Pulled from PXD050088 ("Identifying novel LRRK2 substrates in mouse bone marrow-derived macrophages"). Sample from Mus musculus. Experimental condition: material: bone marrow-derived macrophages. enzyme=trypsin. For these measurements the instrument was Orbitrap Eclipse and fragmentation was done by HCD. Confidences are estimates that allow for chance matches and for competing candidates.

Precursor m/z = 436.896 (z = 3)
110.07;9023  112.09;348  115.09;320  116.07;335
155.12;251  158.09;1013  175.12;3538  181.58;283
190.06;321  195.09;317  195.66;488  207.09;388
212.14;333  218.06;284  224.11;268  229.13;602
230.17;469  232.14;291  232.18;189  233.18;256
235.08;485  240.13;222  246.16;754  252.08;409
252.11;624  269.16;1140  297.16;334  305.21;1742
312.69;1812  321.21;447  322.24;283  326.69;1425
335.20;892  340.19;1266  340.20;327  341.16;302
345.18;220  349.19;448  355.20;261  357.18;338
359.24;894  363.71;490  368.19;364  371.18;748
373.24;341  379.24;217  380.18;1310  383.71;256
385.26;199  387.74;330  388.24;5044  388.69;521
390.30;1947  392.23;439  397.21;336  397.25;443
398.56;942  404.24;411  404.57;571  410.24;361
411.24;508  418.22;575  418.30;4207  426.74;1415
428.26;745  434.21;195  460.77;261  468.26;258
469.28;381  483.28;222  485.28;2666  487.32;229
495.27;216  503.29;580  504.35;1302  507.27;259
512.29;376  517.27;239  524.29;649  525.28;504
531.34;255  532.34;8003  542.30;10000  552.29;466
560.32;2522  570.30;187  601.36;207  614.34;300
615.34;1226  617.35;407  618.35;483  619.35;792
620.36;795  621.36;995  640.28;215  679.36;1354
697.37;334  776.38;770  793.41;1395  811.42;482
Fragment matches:
  110.07 H immonium
  112.09 R-NH3 immonium
  158.09 y1-NH3
  175.12 y1
  195.09 int HG
  224.11 int NH-CO
  229.13 y2-NH3
  246.16 y2
  252.11 int NH
  305.21 cleaved tag
  326.69 b3-NH3++
  335.20 b3++
  340.19 y7-H3PO4++
  355.20 b4-NH3++
  359.24 y3
  363.71 b4++
  383.71 b5-NH3++
  390.30 a1
  392.23 b5++
  397.21 y8-H3PO4++
  404.24 precursor-H3PO4+++
  418.30 b1
  426.74 b6-H3PO4++
  428.26 y4-H3PO4
  483.28 b7-H3PO4++
  485.28 y5-H3PO4
  504.35 a2
  532.34 b2
  542.30 y6-H3PO4
  640.28 y6
  679.36 y7-H3PO4
  793.41 y8-H3PO4
Best candidate: (+304.21)-INHGGS(+79.97)LAR
Est. probability: 0.99
Elemental formula: C46[13C]7H91N16[15N]2O18P; Explained intensity: 61%; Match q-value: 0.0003